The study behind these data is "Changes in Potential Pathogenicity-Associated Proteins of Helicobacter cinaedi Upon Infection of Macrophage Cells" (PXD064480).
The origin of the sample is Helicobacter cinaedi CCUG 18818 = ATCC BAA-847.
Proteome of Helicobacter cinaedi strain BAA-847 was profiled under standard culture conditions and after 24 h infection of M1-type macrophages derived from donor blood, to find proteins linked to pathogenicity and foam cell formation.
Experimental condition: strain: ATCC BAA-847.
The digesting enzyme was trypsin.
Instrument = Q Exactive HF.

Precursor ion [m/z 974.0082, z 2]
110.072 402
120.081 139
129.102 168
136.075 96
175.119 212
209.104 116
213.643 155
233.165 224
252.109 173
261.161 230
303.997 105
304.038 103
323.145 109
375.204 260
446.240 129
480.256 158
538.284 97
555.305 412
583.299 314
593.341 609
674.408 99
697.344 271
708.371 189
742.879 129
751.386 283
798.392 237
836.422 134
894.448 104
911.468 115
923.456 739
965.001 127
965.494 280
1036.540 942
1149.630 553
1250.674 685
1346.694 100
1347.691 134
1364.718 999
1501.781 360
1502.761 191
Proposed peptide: LFNAHNTILSQDIFASR
Estimated confidence: 0.99
Monoisotopic mass: 1946.0010 Da | Mass error: +0.4 ppm | Share of listed intensity explained: 91% | Bond coverage: 13 of 16 | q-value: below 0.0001 | Precursor neutral mass: 1946.002 Da | Stretches of unproven order: L1-F2, F14-S16
Peak labels:
110.072 → H immonium
120.081 → F immonium
175.119 → y1
209.104 → AH internal
233.165 → a2
252.109 → HN internal
261.161 → b2
323.145 → NAH internal
375.204 → b3
446.240 → b4
480.256 → y4
555.305 → a5
583.299 → b5
593.341 → y5
697.344 → b6
708.371 → y6
742.879 → y13-NH3++
751.386 → y13++
798.392 → b7
836.422 → y7
894.448 → b8-NH3
911.468 → b8
923.456 → y8
965.001 → precursor-H2O++
965.494 → precursor-NH3++
1036.540 → y9
1149.630 → y10
1250.674 → y11
1346.694 → y12-H2O
1347.691 → y12-NH3
1364.718 → y12
1501.781 → y13